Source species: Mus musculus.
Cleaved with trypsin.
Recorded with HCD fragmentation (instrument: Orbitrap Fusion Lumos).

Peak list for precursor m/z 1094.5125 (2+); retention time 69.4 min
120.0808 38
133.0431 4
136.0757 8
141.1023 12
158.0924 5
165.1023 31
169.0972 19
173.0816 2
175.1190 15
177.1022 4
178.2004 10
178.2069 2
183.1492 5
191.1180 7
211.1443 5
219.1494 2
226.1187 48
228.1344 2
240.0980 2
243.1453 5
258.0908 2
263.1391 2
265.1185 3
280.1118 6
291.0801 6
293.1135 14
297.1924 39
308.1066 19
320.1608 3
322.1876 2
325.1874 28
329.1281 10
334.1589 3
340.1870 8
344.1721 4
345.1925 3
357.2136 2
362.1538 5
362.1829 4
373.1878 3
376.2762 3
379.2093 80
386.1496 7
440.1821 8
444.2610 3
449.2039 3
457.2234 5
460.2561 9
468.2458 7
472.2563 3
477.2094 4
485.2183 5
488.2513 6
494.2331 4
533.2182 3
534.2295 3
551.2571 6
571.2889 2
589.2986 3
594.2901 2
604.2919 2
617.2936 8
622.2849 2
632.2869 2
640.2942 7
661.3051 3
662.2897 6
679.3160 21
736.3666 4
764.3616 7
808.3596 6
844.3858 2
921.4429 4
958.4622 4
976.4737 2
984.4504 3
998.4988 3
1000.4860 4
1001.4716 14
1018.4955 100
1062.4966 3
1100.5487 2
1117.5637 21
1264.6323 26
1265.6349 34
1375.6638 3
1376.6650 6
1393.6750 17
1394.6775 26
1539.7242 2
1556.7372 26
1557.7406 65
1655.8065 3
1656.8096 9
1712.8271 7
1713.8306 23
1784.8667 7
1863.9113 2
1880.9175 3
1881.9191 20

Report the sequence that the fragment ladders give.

The uncharged mass of the precursor at m/z 1094.5125 (2+) is 2187.010 Da.

Start at 19.018 (water plus a proton) and follow the y series from the C-terminus:
y1 175.1190: +156.1012 = R
y2 322.1876: +147.0686 = F
y3 379.2093: +57.0217 = G
y4 494.2331: +115.0238 = D
y5 551.2571: +57.0240 = G
y6 679.3160: +128.0589 = Q
y7 808.3596: +129.0436 = E
y8 921.4429: +113.0833 = L/I
y9 1018.4955: +97.0526 = P
y10 1117.5637: +99.0682 = V
y11 1264.6323: +147.0686 = F
y12 1393.6750: +129.0427 = E
y13 1556.7372: +163.0622 = Y
y14 1655.8065: +99.0693 = V
y15 1712.8271: +57.0206 = G
y17 1880.9175: +168.0904 = perhaps A + P (order unknown)
Taking the last y ion from MH+ leaves 307.10 = perhaps C(+57.02) + F (order unknown)

For the b series, read from the N-terminus and start from a proton (1.007):
b2 308.1066: +307.0993 = perhaps C(+57.02) + F (order unknown)
b(n) 533.2182: +225.1116 = perhaps P + Q (order unknown)
b(n) 632.2869: +99.0687 = V

Together the steps give {307.0993}{168.0904}GVYEFVPLEQGDGFR, with each open stretch written as its mass. L = Leu or Ile.

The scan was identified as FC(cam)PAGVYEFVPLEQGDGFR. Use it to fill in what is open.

FC(cam) weighs 307.099, for the gap of 307.0993.
PA weighs 168.090, for the gap of 168.0904.
Whole peptide: calculated 2187.010 Da, measured 2187.010.

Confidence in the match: confident
Peaks accounted for: 120.0808 [F immonium], 133.0431 [C(cam) immonium], 136.0757 [Y immonium], 141.1023 [internal PA-28], 158.0924 [y1-17], 169.0972 [internal PA], 175.1190 [y1], 183.1492 [internal PL-28], 211.1443 [internal PL], 226.1187 [internal PAG], 228.1344 [internal AGV], 258.0908 [internal C(cam)P], 263.1391 [internal VY], 265.1185 [internal YE-28], 280.1118 [a2], 293.1135 [internal YE], 308.1066 [b2], 320.1608 [internal GVY], 322.1876 [y2], 325.1874 [internal PAGV], 329.1281 [internal C(cam)PA], 340.1870 [internal PLE], 362.1829 [y3-17], 379.2093 [y3], 386.1496 [internal C(cam)PAG], 440.1821 [internal YEF], 449.2039 [internal GVYE], 468.2458 [internal PLEQ], 477.2094 [y4-17], 488.2513 [internal PAGVY], 494.2331 [y4], 533.2182 [b5], 534.2295 [y5-17], 551.2571 [y5], 604.2919 [a6], 617.2936 [internal PAGVYE], 632.2869 [b6], 640.2942 [internal PLEQGD], 661.3051 [y6-18], 662.2897 [y6-17], 679.3160 [y6], 808.3596 [y7], 921.4429 [y8], 1000.4860 [y9-18], 1001.4716 [y9-17], 1018.4955 [y9], 1117.5637 [y10], 1264.6323 [y11], 1265.6349 [y11 isotope], 1375.6638 [y12-18], 1393.6750 [y12], 1394.6775 [y12 isotope], 1539.7242 [y13-17], 1556.7372 [y13], 1655.8065 [y14], 1712.8271 [y15], 1880.9175 [y17]